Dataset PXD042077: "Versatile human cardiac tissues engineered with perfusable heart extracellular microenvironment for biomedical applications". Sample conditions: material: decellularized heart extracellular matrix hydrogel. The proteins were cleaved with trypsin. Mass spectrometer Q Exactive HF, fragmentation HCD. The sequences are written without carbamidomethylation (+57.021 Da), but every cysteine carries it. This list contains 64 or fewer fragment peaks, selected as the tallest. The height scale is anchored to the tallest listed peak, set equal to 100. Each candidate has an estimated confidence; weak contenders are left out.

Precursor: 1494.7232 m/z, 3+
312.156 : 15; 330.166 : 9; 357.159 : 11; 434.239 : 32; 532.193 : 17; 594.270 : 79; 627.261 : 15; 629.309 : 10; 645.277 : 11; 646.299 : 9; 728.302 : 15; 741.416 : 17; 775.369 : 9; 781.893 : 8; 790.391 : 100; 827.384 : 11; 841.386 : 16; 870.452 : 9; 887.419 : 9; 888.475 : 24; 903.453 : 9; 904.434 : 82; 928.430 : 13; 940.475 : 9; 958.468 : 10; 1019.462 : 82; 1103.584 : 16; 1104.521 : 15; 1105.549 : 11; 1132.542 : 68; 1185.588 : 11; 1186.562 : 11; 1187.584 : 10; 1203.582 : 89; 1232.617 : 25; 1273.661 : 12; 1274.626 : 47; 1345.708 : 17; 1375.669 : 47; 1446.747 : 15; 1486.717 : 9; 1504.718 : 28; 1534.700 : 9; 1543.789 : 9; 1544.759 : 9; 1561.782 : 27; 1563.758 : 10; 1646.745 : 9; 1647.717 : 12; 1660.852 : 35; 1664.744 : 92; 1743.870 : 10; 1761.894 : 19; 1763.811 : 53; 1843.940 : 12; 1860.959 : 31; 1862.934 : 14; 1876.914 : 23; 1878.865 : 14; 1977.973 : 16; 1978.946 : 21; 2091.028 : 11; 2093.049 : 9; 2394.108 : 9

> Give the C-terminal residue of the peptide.
Lysine, K.

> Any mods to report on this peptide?
None to report.

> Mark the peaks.
790.391 y_6, 1664.744 y_14, 1203.582 y_10, 1019.462 y_8, 904.434 y_7, 594.270 y_4, 1132.542 y_9, 1763.811 y_15, 1375.669 y_12, 1274.626 y_11, 1660.852 b_15, 434.239 y_3, 1860.959 b_17, 1504.718 y_13, 1561.782 b_14, 1232.617 b_11, 888.475 b_8, 1876.914 y_16, 1761.894 b_16, 741.416 b_7, 1345.708 b_12, 1103.584 b_10, 312.156 b_3-H2O, 1446.747 b_13, 1647.717 y_14-NH3, 1843.940 b_17-NH3, 2091.028 b_19, 1186.562 y_10-NH3, 1185.588 y_10-H2O, 357.159 int. PVC, 1187.584 b_22-H2O(2+), 629.309 y_11-NH3(2+), 1743.870 b_16-H2O, 1486.717 y_13-H2O, 1544.759 b_14-NH3, 1646.745 y_14-H2O, 887.419 y_7-NH3, 330.166 b_3

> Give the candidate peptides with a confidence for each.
{"VTEKPSVFSQELTDVTVTEGEDLTLVCETAALDNPVCWTK": "firm"}

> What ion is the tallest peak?
m/z 790.391 is due to y_6, that is, the last 6 residues (PVCWTK), charge 1+.

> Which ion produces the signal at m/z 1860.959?
The signal at m/z 1860.959 is annotated b_17: the first 17 residues (VTEKPSVFSQELTDVTV), charge 1+.

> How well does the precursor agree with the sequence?
We calculate m/z 1494.7241, so the error is -0.6 ppm.

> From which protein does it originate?
Obscurin (OBSCN, A0A8W4FKS7), residues 3388 to 3427 (shared; other genes: 4).